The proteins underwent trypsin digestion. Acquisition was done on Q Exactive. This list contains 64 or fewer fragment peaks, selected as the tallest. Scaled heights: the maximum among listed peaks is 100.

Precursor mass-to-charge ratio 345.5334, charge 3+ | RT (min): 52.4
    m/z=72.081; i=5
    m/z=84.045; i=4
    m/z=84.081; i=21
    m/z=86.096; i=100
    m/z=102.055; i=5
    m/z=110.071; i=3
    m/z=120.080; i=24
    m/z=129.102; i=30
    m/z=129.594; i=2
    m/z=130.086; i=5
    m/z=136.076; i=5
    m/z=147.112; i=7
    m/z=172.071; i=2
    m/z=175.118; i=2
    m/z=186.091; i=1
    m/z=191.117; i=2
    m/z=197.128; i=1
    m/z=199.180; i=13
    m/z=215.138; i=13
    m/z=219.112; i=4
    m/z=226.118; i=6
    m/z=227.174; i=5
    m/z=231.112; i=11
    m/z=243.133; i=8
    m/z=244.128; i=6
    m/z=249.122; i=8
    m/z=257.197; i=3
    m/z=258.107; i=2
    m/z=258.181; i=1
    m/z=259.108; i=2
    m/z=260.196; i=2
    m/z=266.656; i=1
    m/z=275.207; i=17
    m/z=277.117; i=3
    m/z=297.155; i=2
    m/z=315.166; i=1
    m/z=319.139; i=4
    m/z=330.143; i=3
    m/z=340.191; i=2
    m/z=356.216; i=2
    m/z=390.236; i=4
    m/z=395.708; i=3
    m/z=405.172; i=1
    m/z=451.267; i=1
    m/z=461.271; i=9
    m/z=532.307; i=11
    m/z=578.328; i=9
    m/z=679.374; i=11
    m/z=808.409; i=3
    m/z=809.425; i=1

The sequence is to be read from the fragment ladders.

Precursor neutral mass is 1033.578 Da (m/z 345.5334, charge state 3+).

Take water plus a proton (19.018) as the start and read the y series from the C-terminus:
y1 147.112: +128.094 = K
y2 275.207: +128.095 = K
y3 390.236: +115.029 = D
y4 461.271: +71.035 = A
y5 532.307: +71.036 = A
y6 679.374: +147.067 = F
y7 808.409: +129.035 = E
Beyond the last y ion, up to the whole peptide (MH+): 226.18 = perhaps L/I + L/I

b series | from N-terminus | start H+ (1.007):
b2 227.174: +226.167 = perhaps L/I + L/I
b3 356.216: +129.042 = E

Reading, N- to C-terminus: {226.167}EFAADKK (unresolved stretches are given as masses).

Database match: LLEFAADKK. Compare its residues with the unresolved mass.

226.167: LL, 226.168 by calculation
Peptide mass: 1033.581 Da (calculated).

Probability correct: 0.99
What each peak is:
86.10 imm(L/I)
129.10 y1-H2O
120.08 imm(F)
84.08 imm(K-NH3)
275.21 y2
215.14 internal LE-CO
199.18 a2
532.31 y5
679.37 y6
461.27 y4
243.13 internal LE
249.12 internal EF-CO
147.11 y1
244.13 internal DK
130.09 y1-NH3
227.17 b2
102.06 imm(E)
219.11 internal FA
84.05 imm(E-H2O)
390.24 y3
395.71 y7-H2O²⁺
808.41 y7
277.12 internal EF
257.20 y2-H2O
259.11 internal EF-H2O
356.22 b3
191.12 internal FA-CO
340.19 y6²⁺
258.11 internal AAD
129.59 y2-NH3²⁺
315.17 internal ADK
258.18 y2-NH3
405.17 internal FAAD
266.66 y5²⁺